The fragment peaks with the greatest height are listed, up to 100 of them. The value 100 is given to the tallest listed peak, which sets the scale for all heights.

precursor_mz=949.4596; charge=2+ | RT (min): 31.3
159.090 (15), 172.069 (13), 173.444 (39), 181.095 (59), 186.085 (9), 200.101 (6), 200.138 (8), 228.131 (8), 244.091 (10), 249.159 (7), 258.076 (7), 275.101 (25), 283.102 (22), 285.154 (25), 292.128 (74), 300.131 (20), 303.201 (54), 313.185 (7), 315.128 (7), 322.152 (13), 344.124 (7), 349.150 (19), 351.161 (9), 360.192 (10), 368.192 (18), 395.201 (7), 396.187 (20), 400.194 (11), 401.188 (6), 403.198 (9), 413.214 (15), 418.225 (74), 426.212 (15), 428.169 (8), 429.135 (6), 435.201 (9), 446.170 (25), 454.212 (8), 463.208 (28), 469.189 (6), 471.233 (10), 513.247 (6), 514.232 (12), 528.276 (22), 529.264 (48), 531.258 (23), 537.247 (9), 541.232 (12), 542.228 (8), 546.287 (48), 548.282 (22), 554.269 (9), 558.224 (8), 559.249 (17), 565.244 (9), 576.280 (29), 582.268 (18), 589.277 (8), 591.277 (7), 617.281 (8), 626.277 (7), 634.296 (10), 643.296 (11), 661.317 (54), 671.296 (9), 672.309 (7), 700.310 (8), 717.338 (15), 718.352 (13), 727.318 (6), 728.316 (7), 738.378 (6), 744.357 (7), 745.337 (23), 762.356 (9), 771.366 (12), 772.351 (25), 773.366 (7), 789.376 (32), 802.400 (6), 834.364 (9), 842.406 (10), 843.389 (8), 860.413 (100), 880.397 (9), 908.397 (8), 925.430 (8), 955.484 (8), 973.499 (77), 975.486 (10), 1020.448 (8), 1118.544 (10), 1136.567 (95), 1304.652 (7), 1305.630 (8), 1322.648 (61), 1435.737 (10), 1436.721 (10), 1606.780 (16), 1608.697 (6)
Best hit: YQGNIWYLAQDENGVK - near certain, 99%
PTMs: none
Elemental formula: C86H124N22O27
Calculated monoisotopic mass: 1896.9006 Da
Assignments: 860.413 y(8), 1136.567 y(10), 973.499 y(9), 292.128 b(2), 1322.648 y(11), 661.317 y(6), 303.201 y(3), 546.287 y(5), 529.264 y(5)-NH3, 789.376 y(7), 576.280 b(5), 446.170 b(4)-NH3, 285.154 internal-GNI, 275.101 b(2)-NH3, 772.351 y(7)-NH3, 745.337 b(6)-NH3, 528.276 y(5)-H2O, 548.282 a(5), 300.131 internal-QGN, 349.150 b(3), 559.249 b(5)-NH3, 1606.780 y(14), 159.090 imm. W, 413.214 internal-QGNI, 718.352 y(12)++, 771.366 y(7)-H2O, 643.296 y(6)-H2O, 1435.737 y(12), 471.233 internal-GNIW, 842.406 y(8)-H2O, 1118.544 y(10)-H2O, 762.356 b(6), 843.389 y(8)-NH3, 908.397 b(7)-NH3, 955.484 y(9)-H2O, 925.430 b(7), 1305.630 y(11)-NH3, 744.357 b(6)-H2O, 313.185 internal-LAQ, 1304.652 y(11)-H2O

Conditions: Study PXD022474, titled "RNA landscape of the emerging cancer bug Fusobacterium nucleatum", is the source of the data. Taxon: Fusobacterium nucleatum subsp. nucleatum ATCC 23726. Experimental condition: strain: ATCC 23726. Proteins were cut into peptides with trypsin. These are HCD spectra acquired on Orbitrap Fusion.